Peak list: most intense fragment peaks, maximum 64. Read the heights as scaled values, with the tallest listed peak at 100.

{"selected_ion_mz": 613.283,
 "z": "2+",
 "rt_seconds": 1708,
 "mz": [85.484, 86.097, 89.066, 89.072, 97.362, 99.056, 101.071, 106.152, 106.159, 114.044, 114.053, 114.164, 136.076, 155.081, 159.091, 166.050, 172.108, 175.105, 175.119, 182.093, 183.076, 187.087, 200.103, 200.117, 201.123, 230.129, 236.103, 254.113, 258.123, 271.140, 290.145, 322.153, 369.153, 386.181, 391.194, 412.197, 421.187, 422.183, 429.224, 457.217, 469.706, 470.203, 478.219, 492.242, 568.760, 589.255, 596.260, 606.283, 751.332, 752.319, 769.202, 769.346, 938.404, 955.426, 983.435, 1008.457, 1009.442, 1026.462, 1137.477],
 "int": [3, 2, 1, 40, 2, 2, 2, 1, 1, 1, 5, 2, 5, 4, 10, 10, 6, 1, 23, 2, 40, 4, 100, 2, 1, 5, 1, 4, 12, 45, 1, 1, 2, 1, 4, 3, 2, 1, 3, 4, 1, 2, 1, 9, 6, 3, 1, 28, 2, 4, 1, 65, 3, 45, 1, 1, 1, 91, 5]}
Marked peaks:
175.119  y(1)
290.145  y(2)
391.194  y(3)
492.242  y(4)
606.283  y(5)
769.346  y(6)
955.426  y(7)
478.219  y(7)++
1026.462  y(8)
200.103  b(2)
271.140  b(3)
457.217  b(4)
589.255  y(5)-NH3
751.332  y(6)-H2O
752.319  y(6)-NH3
938.404  y(7)-NH3
469.706  y(7)-NH3++
1008.457  y(8)-H2O
1009.442  y(8)-NH3
568.760  y(9)-H2O++
182.093  b(2)-H2O
183.076  b(2)-NH3
254.113  b(3)-NH3
172.108  a(2)
429.224  a(4)
230.129  internal-AW-CO
258.123  internal-AW
386.181  internal-QAW
421.187  internal-AWY
101.071  Q immonium
136.076  Y immonium
159.091  W immonium
Peptide matches:
  AQAWYNTTDR, probability 0.99
Modifications: none; Molecular formula: C53H76N16O18; Theoretical neutral mass: 1224.5523 Da; Bond coverage: 8 of 9; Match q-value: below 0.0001; Observed mass: 1224.551 Da; Order taken from the database: A1-Q2

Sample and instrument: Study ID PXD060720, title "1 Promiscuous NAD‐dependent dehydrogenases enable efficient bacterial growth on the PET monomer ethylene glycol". This one is from Paracoccus denitrificans SD1. Conditions of this sample: material: cells. Proteins were cut into peptides with trypsin. Fragmentation: HCD; instrument: Orbitrap Exploris 480.